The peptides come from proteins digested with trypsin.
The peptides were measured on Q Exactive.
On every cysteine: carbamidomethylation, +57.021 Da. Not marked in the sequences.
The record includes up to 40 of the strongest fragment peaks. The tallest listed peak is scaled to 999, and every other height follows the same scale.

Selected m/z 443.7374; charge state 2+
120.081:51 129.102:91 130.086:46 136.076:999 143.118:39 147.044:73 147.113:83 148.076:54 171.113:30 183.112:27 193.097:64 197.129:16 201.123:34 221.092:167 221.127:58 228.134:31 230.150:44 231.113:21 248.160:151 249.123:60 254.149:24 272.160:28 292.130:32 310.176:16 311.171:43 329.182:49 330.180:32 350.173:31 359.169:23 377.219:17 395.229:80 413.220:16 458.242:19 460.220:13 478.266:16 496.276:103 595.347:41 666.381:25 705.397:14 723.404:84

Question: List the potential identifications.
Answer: YGAVTFTK (very strong, 99%)

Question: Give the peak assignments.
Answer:
147.113: y1
248.160: y2
395.229: y3
496.276: y4
595.347: y5
666.381: y6
723.404: y7
221.092: b2
292.130: b3
129.102: y1-H2O
130.086: y1-NH3
230.150: y2-H2O
377.219: y3-H2O
478.266: y4-H2O
705.397: y7-H2O
193.097: a2
143.118: internal AV-CO
171.113: internal AV
183.112: internal VT-H2O
201.123: internal VT
221.127: internal TF-CO
228.134: internal GAV
231.113: internal TF-H2O
249.123: internal TF
254.149: internal AVT-H2O
272.160: internal AVT
329.182: internal GAVT
350.173: internal TFT
120.081: imm F
136.076: imm Y